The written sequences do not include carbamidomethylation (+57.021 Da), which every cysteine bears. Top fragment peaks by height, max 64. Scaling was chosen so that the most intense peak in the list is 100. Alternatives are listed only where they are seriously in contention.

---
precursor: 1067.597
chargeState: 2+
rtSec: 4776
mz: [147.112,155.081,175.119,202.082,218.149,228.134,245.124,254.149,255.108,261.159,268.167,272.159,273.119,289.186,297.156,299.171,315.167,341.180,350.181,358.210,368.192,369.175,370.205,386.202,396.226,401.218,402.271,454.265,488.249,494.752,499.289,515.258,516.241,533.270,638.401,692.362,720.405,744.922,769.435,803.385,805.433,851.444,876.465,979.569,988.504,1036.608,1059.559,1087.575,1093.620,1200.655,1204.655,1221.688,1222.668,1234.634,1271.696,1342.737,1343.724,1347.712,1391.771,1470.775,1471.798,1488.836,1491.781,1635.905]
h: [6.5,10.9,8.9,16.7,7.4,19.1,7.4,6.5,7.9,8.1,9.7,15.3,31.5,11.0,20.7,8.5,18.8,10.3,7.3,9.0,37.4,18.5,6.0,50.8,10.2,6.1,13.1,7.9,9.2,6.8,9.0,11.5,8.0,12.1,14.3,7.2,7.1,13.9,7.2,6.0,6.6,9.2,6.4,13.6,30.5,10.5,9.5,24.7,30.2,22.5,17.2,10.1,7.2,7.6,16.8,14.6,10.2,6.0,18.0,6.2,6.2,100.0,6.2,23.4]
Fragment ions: 147.112 y1; 155.081 int PG; 202.082 int NS; 218.149 y2; 228.134 b2; 255.108 int NSA-H2O; 261.159 int IF; 268.167 int PGI; 272.159 y3-NH3; 273.119 int NSA; 289.186 y3; 297.156 b3-H2O; 299.171 int GIQ; 315.167 b3; 358.210 a4; 368.192 b4-H2O; 369.175 b4-NH3; 386.202 b4; 396.226 int PGIQ; 402.271 y4; 499.289 b5; 638.401 y6; 744.922 y15++; 769.435 y7; 979.569 y9; 1036.608 y10; 1093.620 y11; 1204.655 y12-NH3; 1221.688 y12; 1391.771 y14; 1471.798 y15-NH3; 1488.836 y15; 1635.905 y16
Peptide candidates:
1. INSAIFPGIQGGPLMHVIAAK [0.99]
PTMs: none
Elemental formula: C98H160N26O25S
Bond coverage: 16 of 20
From protein: Serine hydroxymethyltransferase (glyA, N0BCL8)

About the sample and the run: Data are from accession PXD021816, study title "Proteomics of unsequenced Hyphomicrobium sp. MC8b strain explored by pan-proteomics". The sample analysed here came from Hyphomicrobium sp. MC8b. The sample: strain: MC8b; material: cells; medium: mineral minimal medium; time: exponential phase; genome: PRJEB40967. The protease used was trypsin. Spectrometer: Q Exactive HF.